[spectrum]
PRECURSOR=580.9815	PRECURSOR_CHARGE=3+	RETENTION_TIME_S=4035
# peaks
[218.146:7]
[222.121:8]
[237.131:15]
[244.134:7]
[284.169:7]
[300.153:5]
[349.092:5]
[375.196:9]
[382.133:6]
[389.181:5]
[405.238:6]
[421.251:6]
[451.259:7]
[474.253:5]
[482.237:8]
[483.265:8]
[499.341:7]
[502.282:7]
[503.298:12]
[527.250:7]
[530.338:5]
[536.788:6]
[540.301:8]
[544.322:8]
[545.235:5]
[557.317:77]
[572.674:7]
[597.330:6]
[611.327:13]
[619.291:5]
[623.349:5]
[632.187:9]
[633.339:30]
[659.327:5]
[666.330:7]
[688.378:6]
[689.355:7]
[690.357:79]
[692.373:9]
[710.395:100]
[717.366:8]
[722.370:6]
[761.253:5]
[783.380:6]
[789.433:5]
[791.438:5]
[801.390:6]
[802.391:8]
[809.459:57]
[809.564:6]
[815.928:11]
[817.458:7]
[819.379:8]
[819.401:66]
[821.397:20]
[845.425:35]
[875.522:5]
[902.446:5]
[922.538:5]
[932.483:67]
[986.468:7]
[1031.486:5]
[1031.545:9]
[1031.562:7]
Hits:
1. HVVFGK[+42.0106]VLEGMEVVR (prob. 0.90)
Chemical formula: C79H129N21O21S
Calculated mass: 1739.9393 Da
Share of listed intensity explained: 53%
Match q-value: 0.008
From protein: Peptidyl-prolyl cis-trans isomerase B (PPIB, P23284)
Protein's organism: Homo sapiens
Peak annotations:
* 710.395 = b6
* 690.357 = y6
* 932.483 = y8
* 819.401 = y7
* 809.459 = b7
* 633.339 = y5
* 237.131 = b2
* 611.327 = b11-H2O^2+
* 540.301 = b5
* 483.265 = b4
* 802.391 = y7-NH3
* 1031.562 = y9
* 405.238 = b7^2+
* 801.390 = y7-H2O
* 300.153 = internal LEG
* 922.538 = b8

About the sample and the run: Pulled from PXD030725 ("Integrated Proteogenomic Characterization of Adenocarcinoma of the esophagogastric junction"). The specimen is from Homo sapiens. Proteins were cut into peptides with trypsin. Spectra were acquired on autoflex.